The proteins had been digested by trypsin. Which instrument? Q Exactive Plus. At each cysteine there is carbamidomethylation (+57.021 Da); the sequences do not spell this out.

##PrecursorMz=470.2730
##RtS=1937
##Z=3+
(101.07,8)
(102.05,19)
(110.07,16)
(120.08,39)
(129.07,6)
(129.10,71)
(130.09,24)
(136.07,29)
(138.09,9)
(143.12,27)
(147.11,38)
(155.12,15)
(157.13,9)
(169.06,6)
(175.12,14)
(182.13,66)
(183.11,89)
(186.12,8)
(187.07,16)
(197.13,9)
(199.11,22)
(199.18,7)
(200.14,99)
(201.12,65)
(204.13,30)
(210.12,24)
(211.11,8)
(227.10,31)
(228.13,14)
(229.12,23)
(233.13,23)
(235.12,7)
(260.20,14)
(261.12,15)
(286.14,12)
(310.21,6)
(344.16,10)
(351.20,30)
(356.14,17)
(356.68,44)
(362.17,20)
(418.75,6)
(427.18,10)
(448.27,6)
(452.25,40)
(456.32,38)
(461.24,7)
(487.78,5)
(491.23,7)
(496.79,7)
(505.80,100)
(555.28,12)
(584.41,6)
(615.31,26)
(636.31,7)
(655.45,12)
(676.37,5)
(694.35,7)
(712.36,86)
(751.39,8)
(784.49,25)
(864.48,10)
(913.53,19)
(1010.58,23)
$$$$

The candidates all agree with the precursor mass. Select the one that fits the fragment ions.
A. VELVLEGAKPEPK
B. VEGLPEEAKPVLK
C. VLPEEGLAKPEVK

Candidate B: VEGLPEEAKPVLK. b and y ions matched in the spectrum: 2 for A, 11 for B and 3 for C.

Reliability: almost certain, 99%
Interpreted peaks: 147.11 is y1 | 260.20 is y2 | 456.32 is y4 | 584.41 is y5 | 655.45 is y6 | 784.49 is y7 | 913.53 is y8 | 1010.58 is y9 | 505.80 is y9++ | 229.12 is b2 | 286.14 is b3 | 129.10 is y1-H2O | 130.09 is y1-NH3 | 448.27 is y8-H2O++ | 496.79 is y9-H2O++ | 211.11 is b2-H2O | 201.12 is a2 | 310.21 is PVL internal | 356.14 is PEE internal | 427.18 is PEEA internal | 555.28 is PEEAK internal | 102.05 is immonium E
Probably mixed in: QVPYTFGK, charge 2, m/z 470.25; its peaks: 204.13 is y2 | 228.13 is b2 | 351.20 is y3 | 452.25 is y4 | 615.31 is y5 | 712.36 is y6